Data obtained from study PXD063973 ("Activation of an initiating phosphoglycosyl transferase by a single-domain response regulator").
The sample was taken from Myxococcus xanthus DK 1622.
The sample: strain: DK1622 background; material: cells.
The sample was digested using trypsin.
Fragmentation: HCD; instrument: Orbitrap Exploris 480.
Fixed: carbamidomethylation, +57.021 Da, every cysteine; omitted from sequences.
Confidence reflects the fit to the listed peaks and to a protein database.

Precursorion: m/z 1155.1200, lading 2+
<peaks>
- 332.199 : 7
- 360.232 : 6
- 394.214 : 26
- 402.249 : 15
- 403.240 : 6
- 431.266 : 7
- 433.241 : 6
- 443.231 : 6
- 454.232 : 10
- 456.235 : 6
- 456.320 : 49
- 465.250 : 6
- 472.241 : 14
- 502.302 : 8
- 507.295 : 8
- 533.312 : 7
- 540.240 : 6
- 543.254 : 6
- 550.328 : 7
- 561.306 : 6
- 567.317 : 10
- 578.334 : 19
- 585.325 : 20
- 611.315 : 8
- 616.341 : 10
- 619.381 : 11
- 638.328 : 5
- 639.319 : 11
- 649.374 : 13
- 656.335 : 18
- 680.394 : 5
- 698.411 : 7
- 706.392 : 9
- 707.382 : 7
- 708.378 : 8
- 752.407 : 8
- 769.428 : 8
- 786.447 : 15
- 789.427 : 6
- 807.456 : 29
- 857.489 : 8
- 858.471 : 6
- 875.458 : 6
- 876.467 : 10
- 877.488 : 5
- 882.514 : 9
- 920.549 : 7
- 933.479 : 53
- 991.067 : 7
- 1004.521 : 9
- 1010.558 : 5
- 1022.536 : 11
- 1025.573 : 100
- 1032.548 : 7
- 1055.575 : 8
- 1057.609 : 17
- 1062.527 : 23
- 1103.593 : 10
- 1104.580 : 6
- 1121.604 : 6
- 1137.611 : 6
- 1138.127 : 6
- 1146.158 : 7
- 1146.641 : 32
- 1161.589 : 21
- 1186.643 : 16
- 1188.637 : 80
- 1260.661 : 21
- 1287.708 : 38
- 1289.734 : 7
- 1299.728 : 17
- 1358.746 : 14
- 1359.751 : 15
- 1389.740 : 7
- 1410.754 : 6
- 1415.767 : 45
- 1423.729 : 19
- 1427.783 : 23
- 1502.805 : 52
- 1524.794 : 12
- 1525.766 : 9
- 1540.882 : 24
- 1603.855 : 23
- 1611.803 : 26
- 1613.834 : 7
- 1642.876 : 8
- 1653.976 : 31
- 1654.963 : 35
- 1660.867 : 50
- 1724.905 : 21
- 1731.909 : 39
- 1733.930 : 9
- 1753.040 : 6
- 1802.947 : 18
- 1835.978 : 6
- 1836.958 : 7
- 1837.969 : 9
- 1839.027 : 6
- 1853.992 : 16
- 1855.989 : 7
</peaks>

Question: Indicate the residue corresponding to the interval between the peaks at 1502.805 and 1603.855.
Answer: That is a gap of 101.050, so it matches threonine (T) (residue mass 101.048).

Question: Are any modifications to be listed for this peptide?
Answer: No, nothing to report.

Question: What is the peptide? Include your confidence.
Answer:
1. FVFLAAGTSGAVYPAAGIVDQVR [99%]

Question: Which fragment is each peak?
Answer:
- 332.199: int(FLA)
- 360.232: int(VFL)
- 394.214: b3
- 402.249: y3
- 431.266: int(VFLA)
- 507.295: b4
- 578.334: b5
- 616.341: y5
- 649.374: b6
- 706.392: b7
- 708.378: y14++
- 769.428: y7-NH3
- 786.447: y7
- 789.427: b8-H2O
- 857.489: y8
- 876.467: b9-H2O
- 933.479: b10-H2O
- 1004.521: b11-H2O
- 1022.536: b11
- 1025.573: y10
- 1103.593: b12-H2O
- 1121.604: b12
- 1188.637: y11
- 1287.708: y12
- 1358.746: y13
- 1359.751: y13 M+1
- 1415.767: y14
- 1502.805: y15
- 1603.855: y16
- 1642.876: y17-H2O
- 1660.867: y17
- 1731.909: y18
- 1802.947: y19
Another precursor seems to contribute: EGITAILSTYVVEPQFQGQTK, charge 2, m/z 1155.11; its peaks: y4 433.241, b5 472.241, b6 585.325, b7 698.411, y9 1062.527, y10 1161.589, y11 1260.661, y12 1423.729, y14 1611.803, y16 1837.969